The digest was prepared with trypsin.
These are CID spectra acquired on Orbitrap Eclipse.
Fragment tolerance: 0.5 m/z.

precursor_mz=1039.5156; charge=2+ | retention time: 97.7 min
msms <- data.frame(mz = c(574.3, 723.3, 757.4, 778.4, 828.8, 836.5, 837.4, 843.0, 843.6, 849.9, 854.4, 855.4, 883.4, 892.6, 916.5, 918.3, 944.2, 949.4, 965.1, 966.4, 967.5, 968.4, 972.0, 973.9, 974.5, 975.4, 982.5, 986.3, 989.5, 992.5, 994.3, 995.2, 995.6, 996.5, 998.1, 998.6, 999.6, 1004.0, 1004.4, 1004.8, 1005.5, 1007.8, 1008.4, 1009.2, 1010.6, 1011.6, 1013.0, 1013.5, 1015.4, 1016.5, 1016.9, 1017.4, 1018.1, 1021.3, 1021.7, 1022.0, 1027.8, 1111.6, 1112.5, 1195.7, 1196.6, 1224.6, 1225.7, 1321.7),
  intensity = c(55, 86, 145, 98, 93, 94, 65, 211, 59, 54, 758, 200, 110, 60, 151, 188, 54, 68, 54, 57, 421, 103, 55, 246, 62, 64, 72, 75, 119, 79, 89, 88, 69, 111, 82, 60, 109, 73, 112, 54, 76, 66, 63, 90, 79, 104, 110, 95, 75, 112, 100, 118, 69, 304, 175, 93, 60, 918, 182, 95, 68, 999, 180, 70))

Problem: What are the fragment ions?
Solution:
m/z 757.4: y6
m/z 854.4: y7
m/z 967.5: y8
m/z 1195.7: y10
m/z 883.4: b5
m/z 996.5: b6
m/z 1111.6: b7
m/z 1224.6: b8
m/z 1321.7: b9
m/z 843.0: b12^2+
m/z 916.5: b13^2+
m/z 973.9: b14^2+
m/z 949.4: y8-18
m/z 778.4: b11^2+ or y13-18^2+
m/z 968.4: y8 M+1
m/z 1112.5: b7 M+1
m/z 1225.7: b8 M+1

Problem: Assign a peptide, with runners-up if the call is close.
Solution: (+304.21)-EAC(+57.02)FALDLPPHEFDL
Posterior probability: 0.99